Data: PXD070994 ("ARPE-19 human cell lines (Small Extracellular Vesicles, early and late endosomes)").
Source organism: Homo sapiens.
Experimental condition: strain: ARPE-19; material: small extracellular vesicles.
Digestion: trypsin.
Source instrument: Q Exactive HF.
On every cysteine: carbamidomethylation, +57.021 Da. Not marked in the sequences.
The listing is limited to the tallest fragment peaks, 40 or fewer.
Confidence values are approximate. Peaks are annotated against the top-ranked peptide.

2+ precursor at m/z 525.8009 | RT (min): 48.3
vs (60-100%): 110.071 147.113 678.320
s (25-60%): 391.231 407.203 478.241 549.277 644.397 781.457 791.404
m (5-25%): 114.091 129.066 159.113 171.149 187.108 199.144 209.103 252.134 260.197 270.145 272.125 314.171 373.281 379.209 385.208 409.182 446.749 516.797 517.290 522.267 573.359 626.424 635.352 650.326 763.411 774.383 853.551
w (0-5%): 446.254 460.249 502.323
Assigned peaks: {"147.113": "y1 +K", "260.197": "y2 +I", "373.281": "y3 +L", "502.323": "y4 +E", "573.359": "y5 +A", "644.397": "y6 +A", "781.457": "y7 +H", "391.231": "y7^2", "270.145": "b2 +[+27.9949]-LQ", "407.203": "b3 +H", "478.241": "b4 +A", "549.277": "b5 +A", "678.320": "b6 +E", "791.404": "b7 +L", "446.254": "y8-H2O^2", "446.749": "y8-NH3^2", "252.134": "b2-H2O", "774.383": "b7-NH3", "114.091": "a1", "379.209": "a3", "650.326": "a6", "763.411": "a7", "516.797": "p-H2O^2", "517.290": "p-NH3^2", "209.103": "internal HA", "272.125": "internal AAE", "314.171": "internal AEL", "385.208": "internal AAEL", "409.182": "internal HAAE", "110.071": "immonium H"}
Top candidate: [+27.9949]-LQHAAELIK
Posterior probability: 0.90
Could also be: none close
Chemical formula: C47H79N13O14
Calculated monoisotopic mass: 1049.5869 Da
Error: +0.3 ppm
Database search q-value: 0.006
Source protein: Programmed cell death 6-interacting protein (PDCD6IP, Q8WUM4)
Protein positions: 277-285
Order not fixed by the main ion series: L1-Q2